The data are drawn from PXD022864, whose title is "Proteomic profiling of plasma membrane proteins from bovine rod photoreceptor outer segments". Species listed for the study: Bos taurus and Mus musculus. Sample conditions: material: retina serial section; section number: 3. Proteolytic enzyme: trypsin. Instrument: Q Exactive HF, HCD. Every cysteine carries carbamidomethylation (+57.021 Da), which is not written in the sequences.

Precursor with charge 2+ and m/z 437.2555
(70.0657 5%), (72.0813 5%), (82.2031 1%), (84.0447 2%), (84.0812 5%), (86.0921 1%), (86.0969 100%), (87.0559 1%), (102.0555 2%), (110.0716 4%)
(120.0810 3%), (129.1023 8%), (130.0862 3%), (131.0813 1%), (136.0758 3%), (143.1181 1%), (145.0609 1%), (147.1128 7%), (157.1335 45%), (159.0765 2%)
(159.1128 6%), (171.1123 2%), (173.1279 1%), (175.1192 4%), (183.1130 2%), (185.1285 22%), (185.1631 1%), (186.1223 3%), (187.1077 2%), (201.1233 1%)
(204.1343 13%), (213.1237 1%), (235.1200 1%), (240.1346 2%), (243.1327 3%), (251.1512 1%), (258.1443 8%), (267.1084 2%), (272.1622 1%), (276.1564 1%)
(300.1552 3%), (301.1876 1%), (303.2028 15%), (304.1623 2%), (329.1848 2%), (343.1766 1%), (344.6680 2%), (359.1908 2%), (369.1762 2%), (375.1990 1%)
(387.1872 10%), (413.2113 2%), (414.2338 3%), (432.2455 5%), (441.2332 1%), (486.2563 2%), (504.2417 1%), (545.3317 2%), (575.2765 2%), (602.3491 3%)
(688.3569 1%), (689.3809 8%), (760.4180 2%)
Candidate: LASGLEVGK
Posterior probability: 0.99
Modifications: none
Elemental formula: C38H68N10O13
Error: -0.3 ppm
Matched intensity: 83%
Backbone bonds with an ion: 8 of 8
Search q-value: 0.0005
Peak annotations:
ion	m/z
imm. V	72.0813
imm. E-H2O	84.0447
imm. K-NH3	84.0812
imm. L/I	86.0969
imm. E	102.0555
y1-H2O	129.1023
y1-NH3	130.0862
internal AS-CO	131.0813
internal GL-CO	143.1181
internal SG	145.0609
y1	147.1128
a2	157.1335
internal AS	159.0765
internal GL	171.1123
b2	185.1285
y2-H2O	186.1223
y2-NH3	187.1077
y2	204.1343
internal SGL-H2O	240.1346
internal LE	243.1327
internal SGL	258.1443
b3	272.1622
internal GLE	300.1552
a4	301.1876
y3	303.2028
b4	329.1848
internal SGLE	387.1872
y4-H2O	414.2338
y4	432.2455
y5	545.3317
y6	602.3491
y7	689.3809
y8	760.4180